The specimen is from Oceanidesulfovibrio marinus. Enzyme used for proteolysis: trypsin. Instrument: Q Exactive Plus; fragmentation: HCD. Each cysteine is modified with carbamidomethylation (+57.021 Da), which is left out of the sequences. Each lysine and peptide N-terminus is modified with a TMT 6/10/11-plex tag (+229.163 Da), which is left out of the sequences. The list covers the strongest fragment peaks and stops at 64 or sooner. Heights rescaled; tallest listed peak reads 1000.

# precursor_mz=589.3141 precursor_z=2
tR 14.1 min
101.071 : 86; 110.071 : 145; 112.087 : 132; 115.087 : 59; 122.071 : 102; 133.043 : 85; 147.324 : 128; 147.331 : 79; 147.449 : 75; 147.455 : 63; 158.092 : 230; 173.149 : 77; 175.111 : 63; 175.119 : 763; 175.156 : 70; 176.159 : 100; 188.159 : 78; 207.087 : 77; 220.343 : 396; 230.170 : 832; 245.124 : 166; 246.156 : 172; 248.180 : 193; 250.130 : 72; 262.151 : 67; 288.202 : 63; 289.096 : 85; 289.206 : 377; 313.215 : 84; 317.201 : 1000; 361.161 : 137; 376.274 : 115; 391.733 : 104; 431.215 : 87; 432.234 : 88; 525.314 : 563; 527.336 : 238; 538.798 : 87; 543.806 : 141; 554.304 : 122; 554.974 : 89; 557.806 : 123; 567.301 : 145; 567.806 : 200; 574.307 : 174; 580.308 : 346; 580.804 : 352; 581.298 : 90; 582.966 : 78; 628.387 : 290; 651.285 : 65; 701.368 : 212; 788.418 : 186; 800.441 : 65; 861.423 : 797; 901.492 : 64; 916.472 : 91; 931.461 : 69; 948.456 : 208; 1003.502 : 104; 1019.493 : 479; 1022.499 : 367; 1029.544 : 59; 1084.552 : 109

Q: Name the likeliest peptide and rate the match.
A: SPLTCQSR [98%]

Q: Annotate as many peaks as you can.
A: 317.20 -> b1, 230.17 -> cleaved tag, 861.42 -> y7, 175.12 -> y1, 289.21 -> a1, 580.80 -> p-NH3++, 580.31 -> p-H2O++, 628.39 -> b4, 527.34 -> b3, 158.09 -> y1-NH3, 788.42 -> b5, 245.12 -> y2-NH3, 112.09 -> Imm-R-NH3, 1003.50 -> b7, 916.47 -> b6, 431.22 -> y7++, 101.07 -> Imm-Q, 133.04 -> Imm-C(cam), 289.10 -> CQ internal, 262.15 -> y2, 651.29 -> y5

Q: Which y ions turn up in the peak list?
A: y1, y2, y5 and y7.

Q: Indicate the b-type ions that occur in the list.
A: b1, b3, b4, b5, b6 and b7.